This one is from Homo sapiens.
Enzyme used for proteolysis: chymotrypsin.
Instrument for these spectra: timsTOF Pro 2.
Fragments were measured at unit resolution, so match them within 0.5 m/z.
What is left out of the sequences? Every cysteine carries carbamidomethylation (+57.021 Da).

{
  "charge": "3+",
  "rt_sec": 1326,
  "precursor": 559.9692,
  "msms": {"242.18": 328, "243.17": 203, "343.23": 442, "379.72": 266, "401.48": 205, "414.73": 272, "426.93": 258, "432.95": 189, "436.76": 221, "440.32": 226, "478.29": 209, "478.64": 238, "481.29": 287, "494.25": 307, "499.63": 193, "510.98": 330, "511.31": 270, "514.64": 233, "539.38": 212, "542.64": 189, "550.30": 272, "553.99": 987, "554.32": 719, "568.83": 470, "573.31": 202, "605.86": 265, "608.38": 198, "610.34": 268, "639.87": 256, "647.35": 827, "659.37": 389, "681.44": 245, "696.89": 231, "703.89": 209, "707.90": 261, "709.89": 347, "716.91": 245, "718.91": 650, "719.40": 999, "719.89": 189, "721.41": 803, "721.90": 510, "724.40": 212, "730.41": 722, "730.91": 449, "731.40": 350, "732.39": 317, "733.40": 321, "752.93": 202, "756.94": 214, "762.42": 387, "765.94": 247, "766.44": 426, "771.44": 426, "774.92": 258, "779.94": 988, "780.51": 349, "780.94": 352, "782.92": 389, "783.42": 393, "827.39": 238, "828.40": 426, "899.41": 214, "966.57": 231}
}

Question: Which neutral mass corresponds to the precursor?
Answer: 1676.886 Da. Working: subtract the proton mass 1.00728 from the m/z, then multiply by 3.

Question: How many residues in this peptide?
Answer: The peptide is 15 residues long.

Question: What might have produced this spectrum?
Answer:
1. LQTPKIVADKDYSVT [0.99]

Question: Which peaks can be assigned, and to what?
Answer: y7 827.39; y13^2+ 718.91; y14^2+ 782.92; b2 242.18; b3 343.23; b4 440.32; b6 681.44; b7 780.51; b9 966.57; b13^2+ 730.41; b14^2+ 779.94; b5-H2O 550.30; parent-H2O^3+ 553.99

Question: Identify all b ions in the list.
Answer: b2, b3, b4, b6, b7, b9, b13 and b14.

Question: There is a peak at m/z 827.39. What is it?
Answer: Ion: y7. m/z: 827.39. Corresponds to the last 7 residues (DKDYSVT), charge 1+.

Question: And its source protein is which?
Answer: L-lactate dehydrogenase B chain (LDHB, P07195), residues 73 to 87.